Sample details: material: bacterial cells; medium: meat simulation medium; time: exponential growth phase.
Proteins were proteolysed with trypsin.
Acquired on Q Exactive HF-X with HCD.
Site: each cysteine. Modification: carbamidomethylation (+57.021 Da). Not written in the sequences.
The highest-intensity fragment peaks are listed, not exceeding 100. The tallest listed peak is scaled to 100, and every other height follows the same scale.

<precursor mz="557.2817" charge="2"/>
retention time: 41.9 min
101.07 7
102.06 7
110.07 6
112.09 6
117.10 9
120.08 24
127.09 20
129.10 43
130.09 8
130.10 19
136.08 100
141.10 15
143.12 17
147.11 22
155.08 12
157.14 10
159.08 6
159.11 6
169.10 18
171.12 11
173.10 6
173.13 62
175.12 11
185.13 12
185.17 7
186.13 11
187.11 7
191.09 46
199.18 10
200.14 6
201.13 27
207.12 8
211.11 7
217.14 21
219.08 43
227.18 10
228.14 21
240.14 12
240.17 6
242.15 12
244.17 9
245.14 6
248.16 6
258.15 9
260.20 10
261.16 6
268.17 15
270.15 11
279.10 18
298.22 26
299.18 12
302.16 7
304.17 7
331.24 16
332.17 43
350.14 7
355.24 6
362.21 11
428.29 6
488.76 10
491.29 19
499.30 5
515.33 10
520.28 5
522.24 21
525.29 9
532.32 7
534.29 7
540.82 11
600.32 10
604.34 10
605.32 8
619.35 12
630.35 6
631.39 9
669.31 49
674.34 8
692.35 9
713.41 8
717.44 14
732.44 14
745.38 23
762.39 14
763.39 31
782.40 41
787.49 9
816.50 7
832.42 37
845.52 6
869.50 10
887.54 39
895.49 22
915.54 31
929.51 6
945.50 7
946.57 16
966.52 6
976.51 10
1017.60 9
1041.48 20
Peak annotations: 147.11 y(1)+ +K | 248.16 y(2)+ +T | 362.21 y(3)+ +N | 522.24 y(4)+ +C | 669.31 y(5)+ +F | 782.40 y(6)+ +I | 895.49 y(7)+ +L | 966.52 y(8)+ +A | 219.08 b(2)+ +M[Oxidation]A | 332.17 b(3)+ +L | 129.10 y(1)-H2O+ | 130.09 y(1)-NH3+ | 155.08 b(2)-CH4SO+ | 268.17 b(3)-CH4SO+ | 191.09 a(2)+ | 304.17 a(3)+ | 525.29 p-CH4SO++ | 298.22 internal-ALI | 534.29 internal-LIFC | 120.08 F immonium
Candidate sequences:
#1 M[Oxidation]ALIFCNTK	0.99
Elemental formula: C48H80N12O14S2
Monoisotopic mass: 1112.5358 Da
Precursor error: +11.7 ppm
Backbone bonds with an ion: 8 of 8
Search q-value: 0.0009
Species: Brochothrix thermosphacta
Termini: one end was not made by the enzyme